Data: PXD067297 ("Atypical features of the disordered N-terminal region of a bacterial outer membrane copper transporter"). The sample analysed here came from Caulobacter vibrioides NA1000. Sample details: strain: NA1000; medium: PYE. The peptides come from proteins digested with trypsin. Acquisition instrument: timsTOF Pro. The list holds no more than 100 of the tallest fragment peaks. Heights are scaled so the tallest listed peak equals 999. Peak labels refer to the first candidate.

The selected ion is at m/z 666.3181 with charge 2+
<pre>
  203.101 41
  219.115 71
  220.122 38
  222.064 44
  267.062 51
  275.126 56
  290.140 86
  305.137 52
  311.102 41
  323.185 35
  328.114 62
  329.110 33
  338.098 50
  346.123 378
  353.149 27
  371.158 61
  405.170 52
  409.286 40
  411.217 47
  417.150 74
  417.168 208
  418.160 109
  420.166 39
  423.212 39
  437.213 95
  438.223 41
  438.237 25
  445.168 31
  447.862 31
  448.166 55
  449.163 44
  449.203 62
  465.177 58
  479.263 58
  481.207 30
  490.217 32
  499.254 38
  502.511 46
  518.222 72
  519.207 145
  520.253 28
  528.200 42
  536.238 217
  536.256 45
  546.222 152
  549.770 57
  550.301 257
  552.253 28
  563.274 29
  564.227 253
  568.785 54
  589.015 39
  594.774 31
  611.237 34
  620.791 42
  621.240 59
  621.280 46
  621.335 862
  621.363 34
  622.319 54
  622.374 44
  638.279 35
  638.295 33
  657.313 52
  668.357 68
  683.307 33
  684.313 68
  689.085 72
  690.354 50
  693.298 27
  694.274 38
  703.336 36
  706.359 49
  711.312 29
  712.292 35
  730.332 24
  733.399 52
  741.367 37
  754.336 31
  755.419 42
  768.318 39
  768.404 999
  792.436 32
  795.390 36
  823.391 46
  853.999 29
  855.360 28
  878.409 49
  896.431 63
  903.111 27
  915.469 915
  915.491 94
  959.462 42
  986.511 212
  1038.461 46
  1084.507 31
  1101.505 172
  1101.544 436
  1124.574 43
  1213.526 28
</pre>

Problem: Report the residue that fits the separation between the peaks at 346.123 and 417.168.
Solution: The distance between the peaks is 71.045, which fits the residue mass of alanine (A), 71.037.

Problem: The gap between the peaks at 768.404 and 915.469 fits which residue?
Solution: Observed difference: 147.065. Matching residue: phenylalanine (F). Residue mass: 147.068.

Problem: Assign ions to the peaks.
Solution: a2 203.101, internal AF 219.115, y2 290.140, b3-H2O 328.114, b3 346.123, b4 417.168, y3 437.213, internal FFAL 479.263, internal DAFF 481.207, a5 536.238, b5-H2O 546.222, y4 550.301, b5 564.227, y5 621.335, parent-H2O 2+ 657.313, a6 683.307, b6-H2O 693.298, b6 711.312, y6 768.404, y7 915.469, y8 986.511, y9-NH3 1084.507, y9 1101.544

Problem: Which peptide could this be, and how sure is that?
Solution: TEDAFFALFDR 0.99

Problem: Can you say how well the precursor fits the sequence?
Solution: The mass error is +1.7 ppm, as the calculated m/z is 666.3170.